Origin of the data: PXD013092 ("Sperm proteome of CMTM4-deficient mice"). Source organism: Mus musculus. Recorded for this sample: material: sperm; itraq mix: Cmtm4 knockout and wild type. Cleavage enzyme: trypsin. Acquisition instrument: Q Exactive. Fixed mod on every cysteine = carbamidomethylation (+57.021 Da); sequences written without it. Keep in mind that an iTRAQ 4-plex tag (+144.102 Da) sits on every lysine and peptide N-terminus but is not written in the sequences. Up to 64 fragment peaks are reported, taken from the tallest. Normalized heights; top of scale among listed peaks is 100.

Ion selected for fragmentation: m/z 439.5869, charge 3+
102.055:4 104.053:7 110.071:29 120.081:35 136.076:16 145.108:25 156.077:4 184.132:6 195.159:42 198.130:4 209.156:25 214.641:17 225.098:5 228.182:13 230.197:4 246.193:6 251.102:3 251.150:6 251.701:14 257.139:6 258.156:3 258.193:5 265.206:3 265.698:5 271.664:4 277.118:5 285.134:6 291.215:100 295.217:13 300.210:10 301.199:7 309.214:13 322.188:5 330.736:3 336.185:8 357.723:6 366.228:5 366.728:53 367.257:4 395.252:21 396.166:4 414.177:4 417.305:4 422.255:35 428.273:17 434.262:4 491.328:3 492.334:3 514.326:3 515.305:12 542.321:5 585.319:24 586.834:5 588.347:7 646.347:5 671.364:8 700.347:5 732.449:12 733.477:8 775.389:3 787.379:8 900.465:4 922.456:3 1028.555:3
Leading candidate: KISDYMK
Confidence in the match: 90%
Modified residues: only the fixed ones | Formula: C51[13C]9H101N12[15N]3O15S | Monoisotopic mass: 1315.7535 Da | Neutral mass: 1315.739 Da | Order not fixed by the main ion series: none
Identified fragments:
102.055 4 ?
104.053 7 immonium M
110.071 29 ?
120.081 35 ?
136.076 16 immonium Y
145.108 25 whole tag
156.077 4 ?
184.132 6 ?
195.159 42 ?
198.130 4 ?
209.156 25 b1 2+
214.641 17 ?
225.098 5 ?
228.182 13 ?
230.197 4 ?
246.193 6 ?
251.102 3 ?
251.150 6 ?
251.701 14 ?
257.139 6 ?
258.156 3 ?
258.193 5 ?
265.206 3 ?
265.698 5 b2 2+
271.664 4 ?
277.118 5 ?
285.134 6 ?
291.215 100 y1
295.217 13 ?
300.210 10 b3-H2O 2+
301.199 7 ?
309.214 13 b3 2+
322.188 5 ?
330.736 3 ?
336.185 8 ?
357.723 6 b4-H2O 2+
366.228 5 ?
366.728 53 b4 2+
367.257 4 ?
395.252 21 ?
396.166 4 ?
414.177 4 ?
417.305 4 b1
422.255 35 y2
428.273 17 ?
434.262 4 ?
491.328 3 ?
492.334 3 ?
514.326 3 ?
515.305 12 ?
542.321 5 ?
585.319 24 y3
586.834 5 ?
588.347 7 ?
646.347 5 ?
671.364 8 ?
700.347 5 y4
732.449 12 b4
733.477 8 ?
775.389 3 ?
787.379 8 y5
900.465 4 y6
922.456 3 ?
1028.555 3 ?